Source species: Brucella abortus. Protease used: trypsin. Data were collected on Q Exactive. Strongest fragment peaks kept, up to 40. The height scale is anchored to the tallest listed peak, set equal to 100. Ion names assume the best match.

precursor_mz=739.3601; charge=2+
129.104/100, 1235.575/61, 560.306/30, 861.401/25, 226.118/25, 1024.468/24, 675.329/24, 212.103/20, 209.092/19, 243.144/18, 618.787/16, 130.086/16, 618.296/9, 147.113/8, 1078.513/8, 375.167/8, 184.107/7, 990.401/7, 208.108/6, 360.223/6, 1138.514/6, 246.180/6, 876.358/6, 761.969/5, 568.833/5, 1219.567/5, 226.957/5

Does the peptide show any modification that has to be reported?
None.

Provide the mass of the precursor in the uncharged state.
1476.706 Da, which is the difference m/z − 1.00728 multiplied by 2.

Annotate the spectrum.
147.113 = y1+ | 246.180 = y2+ | 360.223 = y3+ | 560.306 = y5+ | 675.329 = y6+ | 861.401 = y7+ | 1024.468 = y8+ | 1138.514 = y9+ | 1235.575 = y10+ | 618.296 = y10++ | 243.144 = b2+ | 129.104 = y1-H2O+ | 130.086 = y1-NH3+ | 226.118 = b2-NH3+ | 184.107 = NP-CO internal | 212.103 = NP internal | 375.167 = PNY internal

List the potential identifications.
KNPNYWDAENVK (confidence 0.99)